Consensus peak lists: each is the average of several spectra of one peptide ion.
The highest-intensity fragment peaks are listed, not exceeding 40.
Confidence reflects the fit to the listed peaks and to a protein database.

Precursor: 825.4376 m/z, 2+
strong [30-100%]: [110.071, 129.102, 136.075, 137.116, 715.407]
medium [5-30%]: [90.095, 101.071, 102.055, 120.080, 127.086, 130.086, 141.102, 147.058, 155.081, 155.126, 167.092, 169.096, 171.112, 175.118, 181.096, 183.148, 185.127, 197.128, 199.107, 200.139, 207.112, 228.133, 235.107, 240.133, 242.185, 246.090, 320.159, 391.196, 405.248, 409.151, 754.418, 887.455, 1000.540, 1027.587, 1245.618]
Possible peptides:
1) IKYAM(+43.01)IGDPTGALTR, highly likely
Modified residues: carbamylation on M5
Calculated mass: 1648.8607 Da
Bond coverage: 6 of 14
Taxon: Escherichia coli
Interpreted peaks: y1+ +R (175.118); y7+ (715.407); y9+ +GD (887.455); y10+ +I (1000.540); y12+ +AM(+43.01) (1245.618); b2+ +IK (242.185); b3+ +Y (405.248); YAM(+43.01) internal (409.151); imm. Y (136.075)

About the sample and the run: organism=Escherichia coli. Tandem mass spectra were obtained by HCD.